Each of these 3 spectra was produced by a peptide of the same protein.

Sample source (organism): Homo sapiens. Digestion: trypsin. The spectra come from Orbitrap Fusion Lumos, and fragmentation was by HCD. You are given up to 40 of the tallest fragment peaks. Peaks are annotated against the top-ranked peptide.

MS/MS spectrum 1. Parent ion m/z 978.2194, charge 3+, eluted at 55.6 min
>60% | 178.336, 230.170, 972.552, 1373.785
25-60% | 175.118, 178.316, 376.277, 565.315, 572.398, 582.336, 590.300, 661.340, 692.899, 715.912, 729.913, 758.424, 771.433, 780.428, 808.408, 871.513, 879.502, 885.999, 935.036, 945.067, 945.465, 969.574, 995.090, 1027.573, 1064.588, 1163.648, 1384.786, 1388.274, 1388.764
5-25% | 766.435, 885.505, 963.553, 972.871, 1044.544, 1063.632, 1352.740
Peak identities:
  175.118 y1 +R
  582.336 y6
  879.502 y9 +PSI
  1064.588 y11 +GQ
  1163.648 y12 +V
  1373.785 y14 +PI
  945.067 y17(2+) +GK(tmt)T
  590.300 b4
  661.340 b5 +A
  808.408 b6 +F
  945.465 b7 +H
  1044.544 b8 +V
  729.913 b10(2+) +GK(tmt)
  780.428 b11(2+) +T
  885.505 b13(2+) +PI
  935.036 b14(2+) +V
  963.553 b15(2+) +G
  1027.573 b16(2+) +Q
  565.315 y6-NH3
  771.433 b11-H2O(2+)
  972.552 precursor-NH3(3+)
  230.170 cleaved tag
  885.999 b13(2+) 13C
Peptide: (tmt)-SSGEAFHVGK(tmt)TPIVGQPSIPGGPVR
Confidence: very high, 99%

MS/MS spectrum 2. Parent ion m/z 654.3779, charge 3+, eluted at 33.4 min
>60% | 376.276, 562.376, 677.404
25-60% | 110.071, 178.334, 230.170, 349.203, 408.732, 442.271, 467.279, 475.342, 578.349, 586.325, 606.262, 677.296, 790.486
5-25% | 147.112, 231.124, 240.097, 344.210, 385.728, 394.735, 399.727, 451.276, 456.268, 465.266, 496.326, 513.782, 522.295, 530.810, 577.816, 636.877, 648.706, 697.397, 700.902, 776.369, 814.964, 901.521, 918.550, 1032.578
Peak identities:
  376.276 y1 +K(tmt)
  475.342 y2 +V
  562.376 y3 +S
  677.404 y4 +D
  790.486 y5 +I
  918.550 y6 +Q
  578.349 b3 +GYK(tmt)
  408.732 b5(2+) +HT
  522.295 b7(2+) +LN
  586.325 b8(2+) +Q
  901.521 y6-NH3
  697.397 b4-H2O
  349.203 b4-H2O(2+)
  399.727 b5-H2O(2+)
  456.268 b6-H2O(2+)
  513.782 b7-NH3(2+)
  577.816 b8-NH3(2+)
  648.706 precursor-NH3(3+)
  110.071 immonium H
  230.170 cleaved tag
Peptide: GYK(tmt)HTLNQIDSVK(tmt)
Confidence: very high, 99%

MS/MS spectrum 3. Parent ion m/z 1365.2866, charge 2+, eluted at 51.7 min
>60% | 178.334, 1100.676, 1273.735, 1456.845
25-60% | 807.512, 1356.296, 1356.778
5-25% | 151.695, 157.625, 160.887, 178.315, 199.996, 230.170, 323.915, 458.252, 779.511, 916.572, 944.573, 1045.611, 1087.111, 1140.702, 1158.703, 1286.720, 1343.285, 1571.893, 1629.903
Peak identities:
  458.252 y3 +WPR
  1100.676 y7
  1456.845 y10 +QID
  1571.893 y11 +N(deam)
  807.512 b3 +(tmt)-GYK(tmt)
  944.573 b4 +H
  1045.611 b5 +T
  1158.703 b6 +L
  1273.735 b7 +N(deam)
  1629.903 b10 +QID
  1140.702 b6-H2O
  779.511 a3
  916.572 a4
  1356.296 precursor-H2O(2+)
  1356.778 precursor-NH3(2+)
  230.170 cleaved tag
Peptide: (tmt)-GYK(tmt)HTLN(deam)QIDSVK(tmt)VWPR
Confidence: very high, 99%

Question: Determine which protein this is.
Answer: Alpha-2-HS-glycoprotein (AHSG, P12763, Bos taurus).

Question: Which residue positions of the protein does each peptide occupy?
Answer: GYKHTLNQIDSVK (55-67), GYKHTLNQIDSVKVWPR (55-71), SSGEAFHVGKTPIVGQPSIPGGPVR (324-348).

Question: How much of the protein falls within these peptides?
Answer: The covered part amounts to 42 of 359 residues (12%).